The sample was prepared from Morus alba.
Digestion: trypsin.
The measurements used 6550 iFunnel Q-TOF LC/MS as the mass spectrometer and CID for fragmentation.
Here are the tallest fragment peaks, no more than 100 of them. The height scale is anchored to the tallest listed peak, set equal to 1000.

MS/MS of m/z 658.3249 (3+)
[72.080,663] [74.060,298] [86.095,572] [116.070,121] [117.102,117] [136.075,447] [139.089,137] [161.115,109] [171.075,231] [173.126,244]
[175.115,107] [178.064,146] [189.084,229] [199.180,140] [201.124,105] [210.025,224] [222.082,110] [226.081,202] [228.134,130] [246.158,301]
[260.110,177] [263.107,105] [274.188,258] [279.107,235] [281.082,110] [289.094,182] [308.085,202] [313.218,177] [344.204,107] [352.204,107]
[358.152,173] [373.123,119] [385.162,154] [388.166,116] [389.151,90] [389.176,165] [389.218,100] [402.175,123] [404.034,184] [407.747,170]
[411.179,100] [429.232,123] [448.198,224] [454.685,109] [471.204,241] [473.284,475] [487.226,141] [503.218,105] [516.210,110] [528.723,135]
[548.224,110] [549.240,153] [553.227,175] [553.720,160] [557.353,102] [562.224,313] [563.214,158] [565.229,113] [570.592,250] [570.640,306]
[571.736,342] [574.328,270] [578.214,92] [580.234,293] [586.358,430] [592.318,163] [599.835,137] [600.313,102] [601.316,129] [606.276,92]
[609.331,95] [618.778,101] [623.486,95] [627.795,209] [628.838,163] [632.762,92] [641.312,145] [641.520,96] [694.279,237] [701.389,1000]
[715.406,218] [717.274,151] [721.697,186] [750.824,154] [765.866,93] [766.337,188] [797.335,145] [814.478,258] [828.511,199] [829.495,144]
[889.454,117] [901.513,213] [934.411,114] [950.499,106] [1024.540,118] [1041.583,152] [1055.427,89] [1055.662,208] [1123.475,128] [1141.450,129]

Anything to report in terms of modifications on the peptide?
No modifications to list.

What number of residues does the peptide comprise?
17 residues long.

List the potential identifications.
{"YTHYMTSSTSIDLNLAR": "very high, 99%"}

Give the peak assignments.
{"immonium T": 74.060, "immonium L/I": 86.095, "immonium Y": 136.075, "y(2)": 246.158, "b(3)": 402.175, "y(7)(2+)": 407.747, "int SIDL": 429.232, "y(4)": 473.284, "b(4)": 565.229, "b(10)(2+)": 580.234, "y(5)": 586.358, "y(6)": 701.389, "b(13)(2+)": 750.824, "b(6)": 797.335, "y(7)": 814.478, "y(8)": 901.513, "b(10)-H2O": 1141.450}